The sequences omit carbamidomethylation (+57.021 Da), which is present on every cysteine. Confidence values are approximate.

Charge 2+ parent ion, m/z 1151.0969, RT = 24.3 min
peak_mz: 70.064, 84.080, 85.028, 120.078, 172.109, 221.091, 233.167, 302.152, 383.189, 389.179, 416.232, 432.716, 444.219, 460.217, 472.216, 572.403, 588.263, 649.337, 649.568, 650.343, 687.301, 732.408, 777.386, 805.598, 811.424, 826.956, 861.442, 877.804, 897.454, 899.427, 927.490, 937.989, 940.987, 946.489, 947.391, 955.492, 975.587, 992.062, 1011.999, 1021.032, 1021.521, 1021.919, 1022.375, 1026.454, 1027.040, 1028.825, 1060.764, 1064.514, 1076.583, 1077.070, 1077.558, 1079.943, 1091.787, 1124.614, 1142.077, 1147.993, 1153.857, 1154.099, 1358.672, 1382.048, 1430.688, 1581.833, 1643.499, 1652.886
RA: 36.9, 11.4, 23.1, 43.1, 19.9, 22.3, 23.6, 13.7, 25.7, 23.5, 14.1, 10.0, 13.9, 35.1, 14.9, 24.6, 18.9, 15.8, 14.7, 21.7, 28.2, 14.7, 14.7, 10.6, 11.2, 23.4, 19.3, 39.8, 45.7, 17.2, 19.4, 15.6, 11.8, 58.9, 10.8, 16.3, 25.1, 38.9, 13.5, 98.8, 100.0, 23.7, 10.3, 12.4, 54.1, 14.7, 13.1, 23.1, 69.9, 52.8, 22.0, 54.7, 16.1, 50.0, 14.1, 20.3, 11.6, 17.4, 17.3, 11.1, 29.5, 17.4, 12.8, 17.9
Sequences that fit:
1. FLPGYAAGASELPLKVHETAVM: near certain, 99%
Modifications: none
Chemical formula: C106H165N25O30S
Error: -3.6 ppm
Matched intensity: 39%
Backbone bonds with an ion: 11 of 21
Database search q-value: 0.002
Measured neutral mass: 2300.179 Da
Cleavage: one end was not made by the enzyme
Peak annotations: 687.301 = y6, 1124.614 = y10, 1581.833 = y15, 1652.886 = y16, 1021.032 = y20(2+), 1077.558 = y21(2+), 649.337 = b6, 777.386 = b8, 1064.514 = b11, 940.987 = b18(2+), 1027.040 = b20(2+), 1076.583 = b21(2+), 302.152 = y3-H2O, 897.454 = y8-NH3, 233.167 = a2, 1142.077 = parent-H2O(2+), 460.217 = int PGYAA, 70.064 = immonium P, 84.080 = immonium K-NH3, 120.078 = immonium F

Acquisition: The sample was digested using trypsin. The fragments were produced by CID.